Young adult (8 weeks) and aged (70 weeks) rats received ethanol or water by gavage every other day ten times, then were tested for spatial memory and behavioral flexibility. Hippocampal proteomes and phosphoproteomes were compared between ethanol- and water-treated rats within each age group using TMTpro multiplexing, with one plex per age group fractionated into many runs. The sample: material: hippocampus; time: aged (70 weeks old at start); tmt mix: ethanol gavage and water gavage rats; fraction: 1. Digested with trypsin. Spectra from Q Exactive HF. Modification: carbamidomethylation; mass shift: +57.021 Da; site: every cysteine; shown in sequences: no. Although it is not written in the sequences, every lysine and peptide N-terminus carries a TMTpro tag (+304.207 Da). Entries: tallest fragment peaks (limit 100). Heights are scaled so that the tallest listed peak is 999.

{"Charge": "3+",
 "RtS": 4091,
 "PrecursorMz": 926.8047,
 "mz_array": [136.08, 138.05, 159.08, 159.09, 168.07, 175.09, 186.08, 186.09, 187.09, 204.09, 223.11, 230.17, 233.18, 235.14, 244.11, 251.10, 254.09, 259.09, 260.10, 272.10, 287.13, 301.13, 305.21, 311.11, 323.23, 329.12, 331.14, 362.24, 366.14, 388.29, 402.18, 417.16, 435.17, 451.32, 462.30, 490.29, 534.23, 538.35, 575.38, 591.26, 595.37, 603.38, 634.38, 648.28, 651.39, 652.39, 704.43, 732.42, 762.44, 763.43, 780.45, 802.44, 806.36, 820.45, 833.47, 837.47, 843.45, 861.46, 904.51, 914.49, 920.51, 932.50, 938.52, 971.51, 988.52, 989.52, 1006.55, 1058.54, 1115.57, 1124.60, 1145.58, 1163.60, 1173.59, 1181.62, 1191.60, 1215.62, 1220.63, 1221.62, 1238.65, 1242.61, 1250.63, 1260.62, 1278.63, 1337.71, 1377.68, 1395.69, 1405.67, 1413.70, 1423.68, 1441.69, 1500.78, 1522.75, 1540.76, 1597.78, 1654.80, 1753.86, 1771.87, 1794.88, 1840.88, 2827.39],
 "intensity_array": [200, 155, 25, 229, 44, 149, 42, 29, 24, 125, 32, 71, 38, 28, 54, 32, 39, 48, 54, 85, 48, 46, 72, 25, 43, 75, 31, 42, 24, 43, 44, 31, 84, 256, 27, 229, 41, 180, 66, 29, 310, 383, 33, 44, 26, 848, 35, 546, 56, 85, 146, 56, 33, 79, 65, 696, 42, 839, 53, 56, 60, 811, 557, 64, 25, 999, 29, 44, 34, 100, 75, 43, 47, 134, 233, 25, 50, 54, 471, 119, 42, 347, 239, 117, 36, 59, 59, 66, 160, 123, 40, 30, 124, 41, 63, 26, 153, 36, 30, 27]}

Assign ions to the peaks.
[(136.08, "imm Y"), (159.08, "TG internal"), (159.09, "imm W"), (186.09, "GQ internal"), (223.11, "SY-CO internal"), (244.11, "GW internal"), (251.10, "SY internal"), (259.09, "EE internal"), (260.10, "GW[Oxidation] internal"), (287.13, "TGQ internal"), (301.13, "GGW internal"), (305.21, "intact tag"), (331.14, "AGW[Oxidation] internal"), (362.24, "b1+"), (402.18, "GGWT internal"), (451.32, "y1+"), (462.30, "a2+"), (490.29, "b2+"), (538.35, "y2+"), (575.38, "a3+"), (595.37, "y3+"), (603.38, "b3+"), (634.38, "y4-H2O+"), (652.39, "y4+"), (704.43, "a4+"), (732.42, "b4+"), (762.44, "y5-H2O+"), (763.43, "y5-NH3+"), (780.45, "y5+"), (820.45, "y6-NH3+"), (833.47, "a5+"), (837.47, "y6+"), (843.45, "b5-H2O+"), (861.46, "b5+"), (904.51, "a6+"), (914.49, "b6-H2O+"), (920.51, "y7-H2O+"), (932.50, "b6+"), (938.52, "y7+"), (971.51, "b7-H2O+"), (989.52, "b7+"), (1124.60, "y8+"), (1163.60, "y9-H2O+"), (1173.59, "b8-H2O+"), (1181.62, "y9+"), (1191.60, "b8+"), (1220.63, "y10-H2O+"), (1221.62, "y10-NH3+"), (1238.65, "y10+"), (1250.63, "a9+"), (1260.62, "b9-H2O+"), (1278.63, "b9+"), (1337.71, "y11+"), (1413.70, "a10+"), (1423.68, "b10-H2O+"), (1441.69, "b10+"), (1500.78, "y12+"), (1522.75, "b11-H2O+"), (1540.76, "b11+"), (1597.78, "b12+"), (1654.80, "b13+"), (1771.87, "y14-H2O+"), (1840.88, "b14+")]

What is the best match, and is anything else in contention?
  GQIEEAGW[Oxidation]SYVGGWTGQGGSK (prob. 0.90)

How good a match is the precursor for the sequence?
Using the theoretical m/z of 926.8041, one obtains an error of +0.6 ppm.

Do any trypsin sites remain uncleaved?
Missed cleavages: none.

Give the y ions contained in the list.
y1, y2, y3, y4, y5, y6, y7, y8, y9, y10, y11 and y12.

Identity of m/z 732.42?
What appears at m/z 732.42 is b4+, namely the first 4 residues (GQIE), charge 1+.